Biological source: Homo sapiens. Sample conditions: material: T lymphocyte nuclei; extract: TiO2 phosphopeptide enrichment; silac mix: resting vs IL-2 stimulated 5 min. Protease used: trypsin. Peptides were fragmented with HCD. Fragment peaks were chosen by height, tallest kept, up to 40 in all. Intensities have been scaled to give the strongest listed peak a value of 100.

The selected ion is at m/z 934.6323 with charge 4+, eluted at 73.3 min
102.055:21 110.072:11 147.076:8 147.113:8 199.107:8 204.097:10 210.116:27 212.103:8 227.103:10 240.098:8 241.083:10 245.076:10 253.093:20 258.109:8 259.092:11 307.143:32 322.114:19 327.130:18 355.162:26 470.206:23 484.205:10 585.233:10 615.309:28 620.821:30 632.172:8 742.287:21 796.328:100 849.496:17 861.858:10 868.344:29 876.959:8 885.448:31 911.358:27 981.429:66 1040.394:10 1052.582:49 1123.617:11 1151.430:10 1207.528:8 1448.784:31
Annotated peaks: 147.113 = y1, 307.143 = y2, 470.206 = y3, 585.233 = y4, 796.328 = y6, 911.358 = y7, 1040.394 = y8, 868.344 = b9, 981.429 = b10, 1207.528 = b12, 861.858 = b16^2+, 1151.430 = y9-NH3, 199.107 = int PE-CO, 212.103 = int PN, 227.103 = int PE, 240.098 = int EQ-H2O, 241.083 = int EE-H2O, 245.076 = int DE, 258.109 = int EQ, 259.092 = int EE, 327.130 = int DPN, 355.162 = int PEQ, 484.205 = int PEQE, 742.287 = int PEQEEE, 102.055 = immonium E, 110.072 = immonium H
Suggested sequence: GSAPHSESDLPEQEEEILGSDDDEQEDPNDYC(cam)K picked at isotope +1 [probable]
Modifications: carbamidomethylation on C32
Molecular formula: C151H224N40O69S
Monoisotopic mass: 3733.4969 Da
Matched intensity: 63%
Backbone bonds with an ion: 11 of 32
Residues the ladder does not order: G1-D9, P11-E12, Q13-E16, I17-Q25, P28-N29